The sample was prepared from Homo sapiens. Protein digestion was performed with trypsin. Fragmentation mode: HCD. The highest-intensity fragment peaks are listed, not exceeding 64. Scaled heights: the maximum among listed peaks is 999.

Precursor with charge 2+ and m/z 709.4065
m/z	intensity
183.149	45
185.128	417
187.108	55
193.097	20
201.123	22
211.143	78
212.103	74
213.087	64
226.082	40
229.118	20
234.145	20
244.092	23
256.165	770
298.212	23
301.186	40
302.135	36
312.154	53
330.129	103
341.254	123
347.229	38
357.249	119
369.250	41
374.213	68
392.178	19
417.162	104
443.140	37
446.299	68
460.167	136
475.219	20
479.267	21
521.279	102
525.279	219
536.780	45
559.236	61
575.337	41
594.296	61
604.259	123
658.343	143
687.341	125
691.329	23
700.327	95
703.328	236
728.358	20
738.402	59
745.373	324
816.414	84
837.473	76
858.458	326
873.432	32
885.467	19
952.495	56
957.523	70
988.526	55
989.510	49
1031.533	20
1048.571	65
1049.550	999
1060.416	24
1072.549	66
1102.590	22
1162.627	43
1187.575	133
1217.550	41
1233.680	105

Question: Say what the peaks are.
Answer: 234.145 [y2 +SK], 347.229 [y3 +I], 446.299 [y4 +V], 575.337 [y5 +E], 738.402 [y6 +Y], 837.473 [y7 +V], 952.495 [y8 +N(+0.98)], 1049.550 [y9 +P], 525.279 [y9 2+], 1162.627 [y10 +L], 1233.680 [y11 +A], 185.128 [b2 +LA], 256.165 [b3 +A], 369.250 [b4 +L], 1031.533 [y9-H2O], 341.254 [a4], 183.149 [int LP-CO], 201.123 [int IS], 211.143 [int LP], 213.087 [int PN(+0.98)], 229.118 [int EV], 312.154 [int PN(+0.98)V], 392.178 [int VYE], 475.219 [int PN(+0.98)VY], 604.259 [int PN(+0.98)VYE], 703.328 [int PN(+0.98)VYEV]

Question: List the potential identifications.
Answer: LAALPN(+0.98)VYEVISK, 0.99

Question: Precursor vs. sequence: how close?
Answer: The theoretical value, m/z 709.4005, yields a relative error of +8.5 ppm.